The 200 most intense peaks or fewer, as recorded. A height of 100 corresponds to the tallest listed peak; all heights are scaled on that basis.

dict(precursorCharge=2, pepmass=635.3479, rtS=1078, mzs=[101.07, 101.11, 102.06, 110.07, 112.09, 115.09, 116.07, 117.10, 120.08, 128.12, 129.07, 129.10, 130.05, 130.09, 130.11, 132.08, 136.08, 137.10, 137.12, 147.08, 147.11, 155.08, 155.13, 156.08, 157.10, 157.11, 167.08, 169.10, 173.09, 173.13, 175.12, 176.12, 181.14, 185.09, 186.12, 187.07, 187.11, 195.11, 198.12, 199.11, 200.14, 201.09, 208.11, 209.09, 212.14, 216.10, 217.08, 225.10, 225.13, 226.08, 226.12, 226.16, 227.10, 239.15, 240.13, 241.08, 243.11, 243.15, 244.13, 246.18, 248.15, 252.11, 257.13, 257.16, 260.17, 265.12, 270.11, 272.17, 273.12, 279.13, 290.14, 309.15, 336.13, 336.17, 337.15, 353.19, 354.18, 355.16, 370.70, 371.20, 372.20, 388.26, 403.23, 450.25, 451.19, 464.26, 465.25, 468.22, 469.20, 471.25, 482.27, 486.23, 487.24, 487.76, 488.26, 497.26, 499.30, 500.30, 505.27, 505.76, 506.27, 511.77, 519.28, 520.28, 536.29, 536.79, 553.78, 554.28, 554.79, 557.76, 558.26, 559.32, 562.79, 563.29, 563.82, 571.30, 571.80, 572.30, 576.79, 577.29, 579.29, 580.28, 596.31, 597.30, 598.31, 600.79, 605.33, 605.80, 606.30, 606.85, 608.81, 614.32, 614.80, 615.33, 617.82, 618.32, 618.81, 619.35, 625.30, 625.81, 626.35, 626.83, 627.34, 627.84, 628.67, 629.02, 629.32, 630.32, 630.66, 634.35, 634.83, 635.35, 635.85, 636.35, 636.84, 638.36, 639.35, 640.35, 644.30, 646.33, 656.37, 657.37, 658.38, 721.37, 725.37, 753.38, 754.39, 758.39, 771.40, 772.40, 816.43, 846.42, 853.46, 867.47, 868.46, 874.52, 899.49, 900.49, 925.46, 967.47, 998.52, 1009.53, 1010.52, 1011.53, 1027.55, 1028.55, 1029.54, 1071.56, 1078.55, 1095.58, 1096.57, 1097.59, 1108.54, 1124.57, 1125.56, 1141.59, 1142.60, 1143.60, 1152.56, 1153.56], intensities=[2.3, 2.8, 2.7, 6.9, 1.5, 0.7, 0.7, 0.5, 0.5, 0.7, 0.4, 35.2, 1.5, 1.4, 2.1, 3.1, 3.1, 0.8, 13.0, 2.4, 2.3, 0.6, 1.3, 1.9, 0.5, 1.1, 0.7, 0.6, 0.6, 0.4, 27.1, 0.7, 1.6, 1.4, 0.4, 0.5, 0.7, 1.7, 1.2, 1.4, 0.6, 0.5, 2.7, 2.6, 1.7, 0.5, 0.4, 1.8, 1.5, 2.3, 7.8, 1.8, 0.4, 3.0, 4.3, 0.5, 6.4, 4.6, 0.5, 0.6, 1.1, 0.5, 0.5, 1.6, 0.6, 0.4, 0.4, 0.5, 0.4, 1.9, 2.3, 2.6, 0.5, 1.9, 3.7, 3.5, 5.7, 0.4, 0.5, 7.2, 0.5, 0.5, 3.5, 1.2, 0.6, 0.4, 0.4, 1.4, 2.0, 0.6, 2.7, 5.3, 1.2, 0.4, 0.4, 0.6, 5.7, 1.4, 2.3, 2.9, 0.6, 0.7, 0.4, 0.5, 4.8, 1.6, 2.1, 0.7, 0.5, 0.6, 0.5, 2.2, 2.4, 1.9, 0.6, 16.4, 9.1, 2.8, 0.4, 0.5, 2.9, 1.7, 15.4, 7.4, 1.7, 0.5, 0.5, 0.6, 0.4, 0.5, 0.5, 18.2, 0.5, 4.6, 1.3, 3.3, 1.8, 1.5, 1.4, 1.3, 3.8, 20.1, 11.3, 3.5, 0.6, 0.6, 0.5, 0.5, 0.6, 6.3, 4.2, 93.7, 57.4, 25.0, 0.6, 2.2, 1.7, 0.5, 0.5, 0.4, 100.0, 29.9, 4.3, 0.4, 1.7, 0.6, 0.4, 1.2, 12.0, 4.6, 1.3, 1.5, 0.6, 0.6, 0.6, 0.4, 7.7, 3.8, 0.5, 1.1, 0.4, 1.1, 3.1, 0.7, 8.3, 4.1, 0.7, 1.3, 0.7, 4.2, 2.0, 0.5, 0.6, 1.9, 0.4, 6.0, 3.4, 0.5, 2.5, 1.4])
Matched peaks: 175.12 is y1 +R, 290.14 is y2 +D, 403.23 is y3 +L, 559.32 is y5 +GV, 656.37 is y6 +P, 771.40 is y7 +D, 899.49 is y8 +K, 450.25 is y8++, 1027.55 is y9 +Q, 1141.59 is y10 +N, 571.30 is y10++, 243.15 is b2 +KN, 371.20 is b3 +Q, 499.30 is b4 +K, 614.32 is b5 +D, 867.47 is b8 +PGV, 1095.58 is b10 +LD, 157.11 is y1-H2O, 273.12 is y2-NH3, 638.36 is y6-H2O, 1010.52 is y9-NH3, 505.27 is y9-H2O++, 505.76 is y9-NH3++, 1124.57 is y10-NH3, 562.79 is y10-NH3++, 225.13 is b2-H2O, 226.12 is b2-NH3, 353.19 is b3-H2O, 354.18 is b3-NH3, 482.27 is b4-NH3, 596.31 is b5-H2O, 597.30 is b5-NH3, 1078.55 is b10-NH3, 101.11 is a1, 626.83 is prec-NH3++, 635.35 is prec++, 129.10 is internal GV-CO, 155.08 is internal PG, 157.10 is internal GV, 243.11 is internal NQ, 244.13 is internal KD, 257.16 is internal QK, 270.11 is internal DPG, 486.23 is internal NQKD, 101.07 is imm(Q), 112.09 is imm(R-NH3), 130.11 is internal GV-CO iso1, 176.12 is y1 iso1, 487.24 is internal NQKD iso1, 500.30 is b4 iso1, 506.27 is y9-NH3++ iso1, 563.29 is y10-NH3++ iso1, 571.80 is y10++ iso1, 572.30 is y10++ iso2, 598.31 is b5-NH3 iso1, 615.33 is b5 iso1, 627.34 is prec-NH3++ iso1, 627.84 is prec-NH3++ iso2, 635.85 is prec++ iso1, 636.35 is prec++ iso2, 657.37 is y6 iso1, 658.38 is y6 iso2, 772.40 is y7 iso1, 900.49 is y8 iso1, 1011.53 is y9-NH3 iso1, 1028.55 is y9 iso1, 1096.57 is b10 iso1, 1142.60 is y10 iso1, 1143.60 is y10 iso2
Match: KNQKDPGVLDR (confident, 99%)
PTMs: none
Molecular formula: C53H92N18O18
Monoisotopic mass: 1268.6837 Da
Error: -1.9 ppm
Intensity explained: 78%
Backbone bonds with an ion: 9 of 10
Source protein: Protein S100-A11 (S100A11, P31949)
Protein positions: 52-62
Stretches of unproven order: G7-V8

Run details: The sample derives from Homo sapiens. Sample conditions: material: cell lysate; method: SILAC, Q Exactive; silac pair: MCF-10A vs MCF-7. Precursors were fragmented using HCD.